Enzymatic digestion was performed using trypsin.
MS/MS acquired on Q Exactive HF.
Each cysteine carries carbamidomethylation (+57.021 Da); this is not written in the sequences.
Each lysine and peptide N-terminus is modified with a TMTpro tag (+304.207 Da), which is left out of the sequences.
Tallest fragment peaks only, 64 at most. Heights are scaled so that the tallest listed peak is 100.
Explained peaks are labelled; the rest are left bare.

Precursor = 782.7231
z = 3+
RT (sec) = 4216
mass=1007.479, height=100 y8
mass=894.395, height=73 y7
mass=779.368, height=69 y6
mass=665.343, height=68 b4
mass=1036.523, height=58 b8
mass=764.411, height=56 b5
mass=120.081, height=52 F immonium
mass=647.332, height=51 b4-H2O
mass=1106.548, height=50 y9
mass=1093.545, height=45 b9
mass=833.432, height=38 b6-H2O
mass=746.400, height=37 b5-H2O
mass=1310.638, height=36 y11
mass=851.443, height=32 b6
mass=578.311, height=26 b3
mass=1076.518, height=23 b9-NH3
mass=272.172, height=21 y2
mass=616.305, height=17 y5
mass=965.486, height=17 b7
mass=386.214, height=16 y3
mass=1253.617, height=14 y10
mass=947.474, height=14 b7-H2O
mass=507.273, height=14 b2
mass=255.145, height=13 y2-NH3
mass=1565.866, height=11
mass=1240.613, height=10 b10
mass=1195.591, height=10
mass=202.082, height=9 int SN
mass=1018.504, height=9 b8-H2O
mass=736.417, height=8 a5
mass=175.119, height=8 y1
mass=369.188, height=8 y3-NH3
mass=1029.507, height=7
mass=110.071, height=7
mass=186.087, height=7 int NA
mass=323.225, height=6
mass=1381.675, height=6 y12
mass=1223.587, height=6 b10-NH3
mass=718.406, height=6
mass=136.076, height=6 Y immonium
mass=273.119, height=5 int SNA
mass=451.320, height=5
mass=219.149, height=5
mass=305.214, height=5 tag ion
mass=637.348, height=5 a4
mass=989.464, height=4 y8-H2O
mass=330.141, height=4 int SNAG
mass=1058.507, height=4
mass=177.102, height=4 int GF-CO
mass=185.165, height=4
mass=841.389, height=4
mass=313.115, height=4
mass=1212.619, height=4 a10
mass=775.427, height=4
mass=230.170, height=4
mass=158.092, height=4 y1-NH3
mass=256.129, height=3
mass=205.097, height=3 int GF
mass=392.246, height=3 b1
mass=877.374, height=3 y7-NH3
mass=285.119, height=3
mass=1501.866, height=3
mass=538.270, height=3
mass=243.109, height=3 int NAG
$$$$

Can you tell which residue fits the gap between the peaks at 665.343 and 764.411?
A residue mass of 99.068, that of valine (V), matches the observed gap of 99.068.

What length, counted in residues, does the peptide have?
Residues: 19.

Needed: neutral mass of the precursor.
Subtract 1.00728 from the m/z and multiply the result by 3: 2345.147 Da.

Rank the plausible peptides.
1. SDASVSNAGFVIDYTENPR, 0.99

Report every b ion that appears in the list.
b1, b2, b3, b4, b5, b6, b7, b8, b9 and b10.